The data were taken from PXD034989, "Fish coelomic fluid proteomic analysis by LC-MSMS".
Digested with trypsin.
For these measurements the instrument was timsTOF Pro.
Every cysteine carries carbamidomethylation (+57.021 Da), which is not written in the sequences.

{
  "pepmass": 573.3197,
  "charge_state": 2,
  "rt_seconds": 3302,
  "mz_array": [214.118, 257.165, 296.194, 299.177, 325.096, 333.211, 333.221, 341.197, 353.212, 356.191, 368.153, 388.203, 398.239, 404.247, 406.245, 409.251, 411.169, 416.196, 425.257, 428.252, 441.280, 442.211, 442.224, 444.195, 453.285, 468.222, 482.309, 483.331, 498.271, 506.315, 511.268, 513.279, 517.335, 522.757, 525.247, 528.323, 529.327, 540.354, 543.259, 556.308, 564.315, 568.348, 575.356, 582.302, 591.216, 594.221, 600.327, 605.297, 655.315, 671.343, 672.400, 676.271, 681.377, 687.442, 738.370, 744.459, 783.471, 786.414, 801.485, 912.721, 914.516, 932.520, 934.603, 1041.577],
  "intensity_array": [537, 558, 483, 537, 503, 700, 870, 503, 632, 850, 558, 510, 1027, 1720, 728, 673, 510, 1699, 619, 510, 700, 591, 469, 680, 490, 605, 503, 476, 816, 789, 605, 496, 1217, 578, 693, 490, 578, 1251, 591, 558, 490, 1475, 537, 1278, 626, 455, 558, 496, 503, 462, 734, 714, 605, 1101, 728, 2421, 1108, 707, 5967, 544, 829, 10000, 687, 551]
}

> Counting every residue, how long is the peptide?
12 residues.

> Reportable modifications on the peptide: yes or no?
No.

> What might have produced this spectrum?
#1 NVMGGLGLAVSK [0.99]

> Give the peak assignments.
214.118 (b2) | 333.211 (y3) | 404.247 (y4) | 517.335 (y5) | 564.315 (precursor-H2O++) | 687.442 (y7) | 744.459 (y8) | 783.471 (y9-H2O) | 801.485 (y9) | 914.516 (y10-H2O) | 932.520 (y10)

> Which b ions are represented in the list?
b2.

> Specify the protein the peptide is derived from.
Hemoglobin, alpha embryonic 5 (LOC116044345, A0A8D0D5R6, Sander lucioperca), residues 63 to 74.